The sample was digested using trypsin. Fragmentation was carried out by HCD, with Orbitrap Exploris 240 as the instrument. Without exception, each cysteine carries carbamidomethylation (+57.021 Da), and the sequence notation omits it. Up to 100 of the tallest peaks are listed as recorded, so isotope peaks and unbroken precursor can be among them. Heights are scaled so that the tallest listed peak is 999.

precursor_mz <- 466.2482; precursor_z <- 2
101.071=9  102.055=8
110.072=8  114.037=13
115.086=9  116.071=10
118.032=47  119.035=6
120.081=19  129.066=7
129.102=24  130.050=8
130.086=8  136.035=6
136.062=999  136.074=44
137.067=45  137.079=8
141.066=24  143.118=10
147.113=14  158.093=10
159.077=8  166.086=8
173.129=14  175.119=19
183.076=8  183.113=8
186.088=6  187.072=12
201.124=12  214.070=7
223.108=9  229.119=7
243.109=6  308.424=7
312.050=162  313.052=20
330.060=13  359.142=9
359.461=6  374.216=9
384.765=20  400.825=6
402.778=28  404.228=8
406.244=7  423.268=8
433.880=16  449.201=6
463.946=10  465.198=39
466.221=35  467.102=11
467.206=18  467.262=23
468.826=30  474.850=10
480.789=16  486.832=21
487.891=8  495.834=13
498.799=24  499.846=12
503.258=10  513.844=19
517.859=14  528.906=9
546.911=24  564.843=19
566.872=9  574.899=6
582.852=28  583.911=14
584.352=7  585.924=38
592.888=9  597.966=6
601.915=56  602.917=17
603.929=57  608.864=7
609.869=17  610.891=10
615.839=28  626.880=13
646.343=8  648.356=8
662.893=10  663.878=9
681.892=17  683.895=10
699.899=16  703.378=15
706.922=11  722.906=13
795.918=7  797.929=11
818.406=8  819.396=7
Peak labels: {"101.071": "immonium Q", "102.055": "immonium E", "158.093": "y1-NH3", "175.119": "y1", "201.124": "a2", "229.119": "b2", "374.216": "y3", "503.258": "y4", "703.378": "y6", "818.406": "y7"}
Top candidate: LDSLEAQR
Est. probability: 90%
Also possible: none
Mods: none
Chemical formula: C38H66N12O15
Mass error: +5.1 ppm
Share of listed intensity explained: 4%
Cleavages seen: 5 of 7
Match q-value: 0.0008
Precursor neutral mass: 930.482 Da
Order not shown by the fragments: S3-L4, A6-Q7